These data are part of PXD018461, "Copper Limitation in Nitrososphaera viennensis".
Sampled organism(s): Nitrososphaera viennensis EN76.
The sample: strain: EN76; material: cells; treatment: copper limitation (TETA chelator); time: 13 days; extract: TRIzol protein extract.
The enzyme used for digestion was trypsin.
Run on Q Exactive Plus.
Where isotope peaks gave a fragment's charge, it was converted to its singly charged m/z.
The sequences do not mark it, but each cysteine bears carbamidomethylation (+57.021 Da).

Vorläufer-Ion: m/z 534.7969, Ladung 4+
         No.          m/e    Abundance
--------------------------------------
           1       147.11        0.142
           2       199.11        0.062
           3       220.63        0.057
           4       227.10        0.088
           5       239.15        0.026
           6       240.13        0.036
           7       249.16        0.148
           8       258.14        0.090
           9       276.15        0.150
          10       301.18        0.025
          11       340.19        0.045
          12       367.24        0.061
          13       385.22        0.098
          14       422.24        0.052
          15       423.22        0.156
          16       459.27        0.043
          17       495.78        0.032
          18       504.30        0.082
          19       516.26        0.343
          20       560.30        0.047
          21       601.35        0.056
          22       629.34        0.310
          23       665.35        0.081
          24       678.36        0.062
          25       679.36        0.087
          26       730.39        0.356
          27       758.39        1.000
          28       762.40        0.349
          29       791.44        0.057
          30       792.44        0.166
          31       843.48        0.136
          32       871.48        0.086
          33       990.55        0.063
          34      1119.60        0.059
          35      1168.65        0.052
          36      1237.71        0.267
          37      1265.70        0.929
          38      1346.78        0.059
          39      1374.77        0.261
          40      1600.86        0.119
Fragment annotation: y1 = 147.11; internal PE-CO = 199.11; internal PE = 227.10; b2-NH3 = 239.15; y2-H2O = 258.14; y2 = 276.15; internal ELP = 340.19; internal PLR = 367.24; b3 = 385.22; y3 = 423.22; internal PLRH = 504.30; b4 = 516.26; a5 = 601.35; b5 = 629.34; y5 = 665.35; a6 = 730.39; b6 = 758.39; y6 = 762.40; a7 = 843.48; b7 = 871.48; y9 = 1168.65; b10 = 1237.71; y10 = 1265.70; a11 = 1346.78; b11 = 1374.77; b13 = 1600.86
Plausible peptides:
* VREMIELPLRHPEIFEK [99%]
Theoretical neutral mass: 2135.1561 Da
Precursor error: +1.1 ppm
Share of listed intensity explained: 85%
Bond coverage: 13 of 16
Measured neutral mass: 2135.158 Da